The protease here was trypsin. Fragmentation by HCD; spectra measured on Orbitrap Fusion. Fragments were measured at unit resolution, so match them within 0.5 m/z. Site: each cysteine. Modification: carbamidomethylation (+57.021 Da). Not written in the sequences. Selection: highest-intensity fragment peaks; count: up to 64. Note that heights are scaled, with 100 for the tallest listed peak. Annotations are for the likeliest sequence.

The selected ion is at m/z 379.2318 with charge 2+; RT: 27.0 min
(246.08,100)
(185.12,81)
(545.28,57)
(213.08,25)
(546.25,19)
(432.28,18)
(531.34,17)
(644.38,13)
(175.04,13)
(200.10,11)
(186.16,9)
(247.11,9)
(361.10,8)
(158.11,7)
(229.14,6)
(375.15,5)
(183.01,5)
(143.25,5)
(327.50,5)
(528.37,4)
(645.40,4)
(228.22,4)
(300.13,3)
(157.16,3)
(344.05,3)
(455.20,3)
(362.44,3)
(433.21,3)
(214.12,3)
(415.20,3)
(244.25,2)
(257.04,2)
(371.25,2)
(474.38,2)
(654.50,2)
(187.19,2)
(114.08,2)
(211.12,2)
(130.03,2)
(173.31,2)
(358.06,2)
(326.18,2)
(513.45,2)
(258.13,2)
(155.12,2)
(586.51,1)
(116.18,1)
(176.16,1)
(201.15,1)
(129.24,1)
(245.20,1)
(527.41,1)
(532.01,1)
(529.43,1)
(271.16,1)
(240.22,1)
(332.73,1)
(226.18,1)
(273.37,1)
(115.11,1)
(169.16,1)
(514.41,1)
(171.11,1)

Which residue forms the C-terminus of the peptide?
R, arginine.

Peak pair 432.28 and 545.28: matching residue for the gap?
Spacing 113.00 -> leucine or isoleucine (L/I), residue mass 113.08.

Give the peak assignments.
{"y1": 175.04, "y2": 246.08, "y3": 361.10, "y4": 432.28, "y5": 545.28, "y6": 644.38, "b2": 213.08, "y1-NH3": 158.11, "y2-NH3": 229.14, "y3-NH3": 344.05, "y4-NH3": 415.20, "a2": 185.12, "y4 isotope": 433.21, "y5 isotope": 546.25, "y6 isotope": 645.40}

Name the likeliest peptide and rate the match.
IVIADAR (confidence 99%)

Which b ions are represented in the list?
b2.

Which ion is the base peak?
The identity of the m/z 246.08 peak is y2: the last 2 residues (AR), charge 1+.

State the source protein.
Small ribosomal subunit protein bS16 (rpsP, A9W0G1), residues 20 to 26.